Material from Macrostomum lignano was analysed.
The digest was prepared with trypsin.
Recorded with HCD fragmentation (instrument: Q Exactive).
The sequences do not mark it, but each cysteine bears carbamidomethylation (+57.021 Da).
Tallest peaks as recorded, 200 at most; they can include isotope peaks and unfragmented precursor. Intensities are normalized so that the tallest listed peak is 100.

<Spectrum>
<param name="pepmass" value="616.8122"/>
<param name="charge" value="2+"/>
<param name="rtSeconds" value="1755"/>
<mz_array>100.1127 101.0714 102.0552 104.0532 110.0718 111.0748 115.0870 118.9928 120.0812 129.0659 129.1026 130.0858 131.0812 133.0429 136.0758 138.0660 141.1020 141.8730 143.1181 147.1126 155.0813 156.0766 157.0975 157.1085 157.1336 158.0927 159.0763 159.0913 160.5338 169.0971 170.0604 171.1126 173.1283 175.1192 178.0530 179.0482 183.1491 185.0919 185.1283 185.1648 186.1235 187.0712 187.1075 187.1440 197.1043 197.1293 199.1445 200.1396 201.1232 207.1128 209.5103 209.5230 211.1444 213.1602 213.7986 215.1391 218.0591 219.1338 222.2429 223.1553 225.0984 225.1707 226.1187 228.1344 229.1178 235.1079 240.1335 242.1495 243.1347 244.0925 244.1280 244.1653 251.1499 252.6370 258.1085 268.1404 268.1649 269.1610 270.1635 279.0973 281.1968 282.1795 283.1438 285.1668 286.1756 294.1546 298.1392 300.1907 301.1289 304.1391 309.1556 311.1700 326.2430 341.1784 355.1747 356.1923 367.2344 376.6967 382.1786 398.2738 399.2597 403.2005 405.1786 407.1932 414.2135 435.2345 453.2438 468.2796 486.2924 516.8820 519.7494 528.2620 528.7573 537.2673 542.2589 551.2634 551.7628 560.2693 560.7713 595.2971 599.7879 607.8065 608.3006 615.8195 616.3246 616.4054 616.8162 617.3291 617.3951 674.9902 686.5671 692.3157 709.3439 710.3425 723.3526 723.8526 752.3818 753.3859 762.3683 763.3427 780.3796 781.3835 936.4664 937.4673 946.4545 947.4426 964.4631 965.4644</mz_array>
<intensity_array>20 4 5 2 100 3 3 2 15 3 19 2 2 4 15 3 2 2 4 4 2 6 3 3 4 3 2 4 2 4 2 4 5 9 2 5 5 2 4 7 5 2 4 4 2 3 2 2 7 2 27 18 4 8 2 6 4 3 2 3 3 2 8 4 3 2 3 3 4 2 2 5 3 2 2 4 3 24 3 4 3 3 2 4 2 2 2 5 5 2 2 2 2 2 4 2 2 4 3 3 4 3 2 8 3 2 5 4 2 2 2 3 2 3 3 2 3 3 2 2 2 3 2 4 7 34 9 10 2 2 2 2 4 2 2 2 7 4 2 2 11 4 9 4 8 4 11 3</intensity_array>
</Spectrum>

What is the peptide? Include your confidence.
QRYFNAPSHI
Confidence: 98%
Runners-up: none close

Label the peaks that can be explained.
* 101.0714 = a1
* 110.0718 = H immonium
* 111.0748 = H immonium isotope
* 120.0812 = F immonium
* 136.0758 = Y immonium
* 251.1499 = y2-H2O
* 268.1404 = b2-NH3
* 269.1610 = y2
* 270.1635 = y2 isotope
* 285.1668 = b2
* 355.1747 = b5^2+
* 356.1923 = y3
* 382.1786 = b6-NH3^2+
* 435.2345 = y4-H2O
* 453.2438 = y4
* 542.2589 = b9-H2O^2+
* 551.2634 = b9^2+
* 595.2971 = b4
* 607.8065 = precursor-H2O^2+
* 608.3006 = precursor-NH3^2+
* 616.8162 = precursor^2+
* 692.3157 = b5-NH3
* 709.3439 = b5
* 710.3425 = b5 isotope
* 752.3818 = a6
* 753.3859 = a6 isotope
* 762.3683 = b6-H2O
* 780.3796 = b6
* 781.3835 = b6 isotope
* 936.4664 = a8
* 937.4673 = a8 isotope
* 946.4545 = b8-H2O
* 947.4426 = b8-NH3
* 964.4631 = b8
* 965.4644 = b8 isotope

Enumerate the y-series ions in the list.
y2, y3 and y4.

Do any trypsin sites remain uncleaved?
1, namely after R2.

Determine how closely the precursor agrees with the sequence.
m/z (calc) = 616.8122; error = 0.0 ppm.